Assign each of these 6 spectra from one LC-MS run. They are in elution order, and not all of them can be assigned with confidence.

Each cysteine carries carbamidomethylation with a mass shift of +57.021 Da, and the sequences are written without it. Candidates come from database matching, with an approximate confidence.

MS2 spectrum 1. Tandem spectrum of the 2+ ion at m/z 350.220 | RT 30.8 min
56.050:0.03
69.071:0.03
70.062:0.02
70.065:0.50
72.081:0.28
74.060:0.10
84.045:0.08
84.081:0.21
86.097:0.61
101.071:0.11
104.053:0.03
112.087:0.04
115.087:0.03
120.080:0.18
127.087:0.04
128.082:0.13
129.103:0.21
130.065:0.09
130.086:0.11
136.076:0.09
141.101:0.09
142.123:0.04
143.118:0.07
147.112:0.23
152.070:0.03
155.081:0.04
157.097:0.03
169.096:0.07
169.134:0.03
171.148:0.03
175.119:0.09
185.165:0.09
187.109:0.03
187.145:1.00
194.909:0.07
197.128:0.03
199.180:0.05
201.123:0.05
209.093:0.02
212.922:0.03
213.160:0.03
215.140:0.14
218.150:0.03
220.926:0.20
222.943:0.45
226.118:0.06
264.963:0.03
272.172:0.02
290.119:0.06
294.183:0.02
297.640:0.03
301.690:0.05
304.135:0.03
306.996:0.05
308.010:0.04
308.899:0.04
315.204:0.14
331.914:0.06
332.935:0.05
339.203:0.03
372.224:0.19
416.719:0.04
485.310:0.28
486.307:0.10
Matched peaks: 187.145 a2 | 86.097 L/I immonium | 70.065 P immonium | 485.310 y5 | 147.112 y1 | 84.081 K-NH3 immonium | 129.103 y1-H2O | 372.224 y4 | 315.204 y3 | 215.140 b2 | 130.086 y1-NH3 | 74.060 a1 | 141.101 internal PA-CO | 169.096 internal PA | 226.118 internal GPA | 201.123 y2-NH3 | 155.081 internal GP | 127.087 internal GP-CO | 197.128 b2-H2O | 339.203 internal IGPA | 218.150 y2
Candidates, best first:
#1 TIIGPAK - 0.75

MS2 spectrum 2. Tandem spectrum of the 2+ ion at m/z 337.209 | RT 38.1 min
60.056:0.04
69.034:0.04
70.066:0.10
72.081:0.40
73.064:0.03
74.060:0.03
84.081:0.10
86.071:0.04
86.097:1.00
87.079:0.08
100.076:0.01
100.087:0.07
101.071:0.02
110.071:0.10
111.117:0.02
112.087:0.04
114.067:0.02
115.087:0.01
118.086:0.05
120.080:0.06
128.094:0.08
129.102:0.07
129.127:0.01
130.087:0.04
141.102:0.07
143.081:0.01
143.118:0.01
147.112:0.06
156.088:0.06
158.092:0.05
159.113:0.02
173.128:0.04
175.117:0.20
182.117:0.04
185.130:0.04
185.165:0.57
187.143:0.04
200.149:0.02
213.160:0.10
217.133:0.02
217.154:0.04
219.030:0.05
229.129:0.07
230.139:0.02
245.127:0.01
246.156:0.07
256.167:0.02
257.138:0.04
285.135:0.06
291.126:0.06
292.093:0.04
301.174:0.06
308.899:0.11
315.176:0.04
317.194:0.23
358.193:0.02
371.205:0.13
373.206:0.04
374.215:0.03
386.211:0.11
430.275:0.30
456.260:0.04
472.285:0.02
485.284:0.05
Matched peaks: none
Candidates, best first: unidentified

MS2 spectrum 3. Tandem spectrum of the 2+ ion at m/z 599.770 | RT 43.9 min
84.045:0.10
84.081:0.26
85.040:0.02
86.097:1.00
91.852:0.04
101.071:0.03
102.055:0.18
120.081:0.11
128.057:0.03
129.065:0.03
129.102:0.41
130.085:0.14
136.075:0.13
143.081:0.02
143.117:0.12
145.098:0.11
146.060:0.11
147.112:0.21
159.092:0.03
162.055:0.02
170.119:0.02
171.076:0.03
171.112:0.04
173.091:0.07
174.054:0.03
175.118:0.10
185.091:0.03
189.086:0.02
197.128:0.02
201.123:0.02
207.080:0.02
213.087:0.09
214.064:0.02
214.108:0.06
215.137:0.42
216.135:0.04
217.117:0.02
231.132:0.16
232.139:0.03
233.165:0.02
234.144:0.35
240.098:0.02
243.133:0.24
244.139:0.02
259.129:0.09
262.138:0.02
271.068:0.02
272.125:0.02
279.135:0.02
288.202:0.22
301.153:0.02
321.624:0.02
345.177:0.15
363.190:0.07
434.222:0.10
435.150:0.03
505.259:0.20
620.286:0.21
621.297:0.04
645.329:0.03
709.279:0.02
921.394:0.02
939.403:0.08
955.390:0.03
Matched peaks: none
Candidates, best first: not identified

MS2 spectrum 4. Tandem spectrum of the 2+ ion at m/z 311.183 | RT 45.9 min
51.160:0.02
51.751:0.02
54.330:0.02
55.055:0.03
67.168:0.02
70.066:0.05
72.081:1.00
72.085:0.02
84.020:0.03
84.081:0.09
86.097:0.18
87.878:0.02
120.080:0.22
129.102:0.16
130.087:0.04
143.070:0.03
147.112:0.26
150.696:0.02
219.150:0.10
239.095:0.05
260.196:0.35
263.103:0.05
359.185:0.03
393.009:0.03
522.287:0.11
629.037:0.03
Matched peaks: none
Candidates, best first: unidentified

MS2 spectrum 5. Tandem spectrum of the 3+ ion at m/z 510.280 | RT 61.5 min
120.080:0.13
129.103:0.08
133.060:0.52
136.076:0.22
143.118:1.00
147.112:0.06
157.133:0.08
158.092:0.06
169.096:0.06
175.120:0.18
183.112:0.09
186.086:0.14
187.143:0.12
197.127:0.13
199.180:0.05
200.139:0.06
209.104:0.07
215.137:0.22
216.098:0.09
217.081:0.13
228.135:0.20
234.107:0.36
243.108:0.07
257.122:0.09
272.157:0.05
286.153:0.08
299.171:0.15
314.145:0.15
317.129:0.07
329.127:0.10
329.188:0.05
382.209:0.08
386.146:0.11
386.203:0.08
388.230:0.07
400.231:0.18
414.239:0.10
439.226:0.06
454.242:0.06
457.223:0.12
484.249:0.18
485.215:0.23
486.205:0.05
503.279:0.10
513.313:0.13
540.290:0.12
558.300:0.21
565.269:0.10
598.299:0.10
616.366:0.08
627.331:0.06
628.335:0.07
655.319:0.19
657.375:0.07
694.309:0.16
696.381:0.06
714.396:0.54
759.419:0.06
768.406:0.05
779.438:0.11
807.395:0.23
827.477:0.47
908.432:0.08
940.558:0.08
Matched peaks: none
Candidates, best first: unassigned

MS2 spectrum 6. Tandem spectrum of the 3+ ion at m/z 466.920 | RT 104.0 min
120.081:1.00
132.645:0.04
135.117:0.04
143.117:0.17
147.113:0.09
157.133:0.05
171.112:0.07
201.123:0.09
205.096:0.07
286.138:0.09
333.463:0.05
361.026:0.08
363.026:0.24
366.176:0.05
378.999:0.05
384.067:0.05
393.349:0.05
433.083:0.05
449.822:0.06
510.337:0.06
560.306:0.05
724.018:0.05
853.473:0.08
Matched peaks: none
Candidates, best first: unassigned

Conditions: Sample source (organism): Saccharomyces cerevisiae. Recorded for this sample: strain: S288c (ATCC 204508); material: tryptic digest of whole cells with spiked-in protein digests; spike-in mixture: sample 1. Cleavage enzyme: trypsin. Acquired on Q Exactive with HCD.